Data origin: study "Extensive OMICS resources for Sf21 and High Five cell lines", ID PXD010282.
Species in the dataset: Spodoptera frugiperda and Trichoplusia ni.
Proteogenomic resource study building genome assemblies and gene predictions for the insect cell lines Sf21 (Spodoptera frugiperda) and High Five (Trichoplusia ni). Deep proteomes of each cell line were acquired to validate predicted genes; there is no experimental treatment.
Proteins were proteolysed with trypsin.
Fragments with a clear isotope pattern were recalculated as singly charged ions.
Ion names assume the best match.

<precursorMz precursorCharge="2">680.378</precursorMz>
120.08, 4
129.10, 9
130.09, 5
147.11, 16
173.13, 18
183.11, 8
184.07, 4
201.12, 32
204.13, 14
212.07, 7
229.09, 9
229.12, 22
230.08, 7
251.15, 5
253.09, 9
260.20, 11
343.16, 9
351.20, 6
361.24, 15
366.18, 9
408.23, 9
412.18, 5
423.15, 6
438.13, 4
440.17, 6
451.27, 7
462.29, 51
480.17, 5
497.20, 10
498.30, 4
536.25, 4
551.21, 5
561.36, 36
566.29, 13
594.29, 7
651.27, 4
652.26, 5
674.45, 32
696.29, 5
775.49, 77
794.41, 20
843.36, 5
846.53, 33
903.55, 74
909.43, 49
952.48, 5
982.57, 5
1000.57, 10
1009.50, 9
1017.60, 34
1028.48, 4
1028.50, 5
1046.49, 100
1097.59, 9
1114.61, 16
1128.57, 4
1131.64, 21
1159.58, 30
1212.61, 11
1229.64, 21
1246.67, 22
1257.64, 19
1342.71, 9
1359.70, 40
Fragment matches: y1-H2O at 129.10, y1-NH3 at 130.09, y1 at 147.11, a2 at 201.12, int(NN) at 229.09, b2 at 229.12, int(DN) at 230.08, y2 at 260.20, b3 at 343.16, y3 at 361.24, b4-NH3 at 440.17, y4 at 462.29, b5-NH3 at 497.20, y5 at 561.36, y6 at 674.45, y7 at 775.49, y8 at 846.53, y9 at 903.55, y10-NH3 at 1000.57, y10 at 1017.60, y11-NH3 at 1114.61, y11 at 1131.64, y12-NH3 at 1229.64, y12 at 1246.67
Likeliest peptide: LDNNGATLVTTLK
Match confidence: 0.99
Also possible: nothing close
Calculated mass: 1358.7405 Da
Explained intensity: 54%
Bond coverage: 12 of 12
Neutral mass: 1358.741 Da
Stretches of unproven order: none